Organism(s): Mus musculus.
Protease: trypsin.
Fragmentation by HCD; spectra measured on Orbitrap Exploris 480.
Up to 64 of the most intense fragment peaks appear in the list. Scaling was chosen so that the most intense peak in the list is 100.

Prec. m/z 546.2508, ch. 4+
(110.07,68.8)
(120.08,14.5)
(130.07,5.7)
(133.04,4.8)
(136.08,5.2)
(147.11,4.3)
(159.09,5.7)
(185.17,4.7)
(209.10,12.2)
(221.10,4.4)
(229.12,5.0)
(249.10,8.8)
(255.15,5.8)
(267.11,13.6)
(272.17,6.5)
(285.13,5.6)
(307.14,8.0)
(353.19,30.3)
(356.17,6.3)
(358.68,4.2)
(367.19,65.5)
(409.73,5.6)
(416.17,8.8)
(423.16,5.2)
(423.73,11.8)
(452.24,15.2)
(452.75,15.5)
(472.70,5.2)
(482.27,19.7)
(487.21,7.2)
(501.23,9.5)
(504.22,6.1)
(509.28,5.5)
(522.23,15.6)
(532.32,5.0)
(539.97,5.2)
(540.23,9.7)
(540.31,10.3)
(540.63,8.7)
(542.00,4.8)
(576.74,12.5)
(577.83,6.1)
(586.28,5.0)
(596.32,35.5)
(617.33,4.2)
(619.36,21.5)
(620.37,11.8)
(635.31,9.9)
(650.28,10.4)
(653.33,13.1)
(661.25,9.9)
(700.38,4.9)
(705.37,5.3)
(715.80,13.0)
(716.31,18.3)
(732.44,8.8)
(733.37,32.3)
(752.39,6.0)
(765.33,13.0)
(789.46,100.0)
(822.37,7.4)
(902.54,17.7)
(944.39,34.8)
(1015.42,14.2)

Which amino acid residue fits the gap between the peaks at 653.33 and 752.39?
A gap of 99.06 fits valine (V), residue mass 99.07.

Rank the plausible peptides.
EHSSVLVMFHAPWC[Carbamidomethyl]GHC[Carbamidomethyl]K
Confidence in the match: 99%

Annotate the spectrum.
m/z 110.07: H immonium
m/z 944.39: y7
m/z 522.23: b5-H2O
m/z 120.08: F immonium
m/z 1015.42: y8
m/z 267.11: b2
m/z 653.33: b6
m/z 765.33: y12²⁺
m/z 715.80: y11²⁺
m/z 576.74: y9²⁺
m/z 650.28: y10²⁺
m/z 661.25: y5
m/z 635.31: b6-H2O
m/z 540.23: b5
m/z 501.23: y4
m/z 416.17: internal MFH
m/z 249.10: b2-H2O
m/z 307.14: y2
m/z 356.17: internal FHA
m/z 752.39: b7
m/z 159.09: W immonium
m/z 423.16: b4-H2O
m/z 472.70: y7²⁺
m/z 542.00: precursor-NH3⁴⁺
m/z 133.04: C(cam) immonium
m/z 147.11: y1

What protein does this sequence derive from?
Protein disulfide-isomerase A5 (Pdia5, Q921X9), residues 290 to 307.

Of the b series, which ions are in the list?
b2, b5, b6 and b7.